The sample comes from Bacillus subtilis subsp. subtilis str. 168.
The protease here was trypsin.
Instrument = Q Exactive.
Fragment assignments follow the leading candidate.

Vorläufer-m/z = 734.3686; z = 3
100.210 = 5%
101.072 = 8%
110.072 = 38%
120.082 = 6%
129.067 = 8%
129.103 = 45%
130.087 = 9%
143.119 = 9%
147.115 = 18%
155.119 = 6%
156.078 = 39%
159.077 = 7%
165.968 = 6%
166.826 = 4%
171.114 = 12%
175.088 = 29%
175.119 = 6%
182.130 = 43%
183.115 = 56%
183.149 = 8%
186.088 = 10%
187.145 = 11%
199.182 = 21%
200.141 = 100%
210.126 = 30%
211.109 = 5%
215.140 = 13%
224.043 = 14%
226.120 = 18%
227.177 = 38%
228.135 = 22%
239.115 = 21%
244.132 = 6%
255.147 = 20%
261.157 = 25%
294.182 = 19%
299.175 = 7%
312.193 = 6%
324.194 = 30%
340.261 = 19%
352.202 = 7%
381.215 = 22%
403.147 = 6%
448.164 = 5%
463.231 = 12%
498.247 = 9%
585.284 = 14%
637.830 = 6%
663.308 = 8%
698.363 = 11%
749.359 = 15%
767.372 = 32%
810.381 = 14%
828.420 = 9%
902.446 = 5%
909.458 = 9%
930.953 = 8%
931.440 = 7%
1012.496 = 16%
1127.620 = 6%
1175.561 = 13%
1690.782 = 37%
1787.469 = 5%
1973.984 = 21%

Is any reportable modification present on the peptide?
Yes. Modification list: oxidation on W17.

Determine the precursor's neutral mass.
With 1.00728 as the proton mass, (m/z − 1.00728) × 3 = 2200.084 Da.

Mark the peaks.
{"147.12": "y_1 +K", "261.16": "y_2 +N", "463.23": "y_3 +W(+15.99)", "663.31": "y_5 +AE", "810.38": "y_6 +F", "909.46": "y_7 +V", "1175.56": "y_9 +HE", "1690.78": "y_14", "902.45": "y_15(2+) +L", "930.95": "y_16(2+) +G", "1973.98": "y_17 +L", "228.14": "b_2 +QV", "129.10": "y_1-18", "130.09": "y_1-17", "244.13": "y_2-17", "210.13": "b_2-18", "211.11": "b_2-17", "324.19": "b_3-17", "381.22": "b_4-17", "637.83": "b_12-18(2+)", "101.07": "a_1", "200.14": "a_2", "143.12": "int(LG-28)", "159.08": "int(SA)", "171.11": "int(LG)", "403.15": "int(SADE)", "110.07": "immonium H", "120.08": "immonium F"}

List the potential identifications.
QVLGLSADELHEVFAEW(+15.99)NK [0.90]

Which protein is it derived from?
6-phosphogluconate dehydrogenase, NADP(+)-dependent, decarboxylating (gndA, P80859), residues 205 to 223.

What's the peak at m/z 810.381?
The ion y_6 gives the peak at m/z 810.381; it corresponds to the last 6 residues (FAEWNK), charge 1+.

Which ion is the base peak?
The m/z 200.141 peak is a_2, meaning the first 2 residues (QV), charge 1+, minus CO.